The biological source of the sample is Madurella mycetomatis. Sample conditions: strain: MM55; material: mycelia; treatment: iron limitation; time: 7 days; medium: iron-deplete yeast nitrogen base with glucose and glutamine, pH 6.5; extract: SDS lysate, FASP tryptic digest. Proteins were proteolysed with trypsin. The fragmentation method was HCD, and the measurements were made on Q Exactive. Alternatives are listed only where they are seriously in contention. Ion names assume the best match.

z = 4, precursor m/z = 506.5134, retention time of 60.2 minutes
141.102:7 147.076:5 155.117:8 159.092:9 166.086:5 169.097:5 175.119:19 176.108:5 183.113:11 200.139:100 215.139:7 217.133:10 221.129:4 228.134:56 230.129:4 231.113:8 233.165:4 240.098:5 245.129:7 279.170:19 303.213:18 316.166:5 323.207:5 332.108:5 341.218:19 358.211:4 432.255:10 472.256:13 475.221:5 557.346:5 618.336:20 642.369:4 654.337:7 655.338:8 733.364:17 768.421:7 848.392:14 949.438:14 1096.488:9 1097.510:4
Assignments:
m/z 175.12: y1 +R
m/z 303.21: y2 +K
m/z 432.26: y3 +E
m/z 618.34: y4 +W
m/z 733.36: y5 +D
m/z 245.13: y5+++
m/z 848.39: y6 +D
m/z 949.44: y7 +T
m/z 475.22: y7++
m/z 557.35: b5
m/z 316.17: internal APF
m/z 332.11: internal TDD
m/z 358.21: internal PFL
m/z 159.09: imm. W
Peptide matches:
1) LKAPFLEQFTDDWEKR: high
Modified residues: none
Elemental formula: C94H139N23O27
Calculated monoisotopic mass: 2022.0211 Da
Precursor error: +1.7 ppm
Matched intensity: 31%
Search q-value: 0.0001
Protein match: Calnexin (MMYC01_207645, A0A175VV02)
Position in protein: 52-67
Neutral mass: 2022.024 Da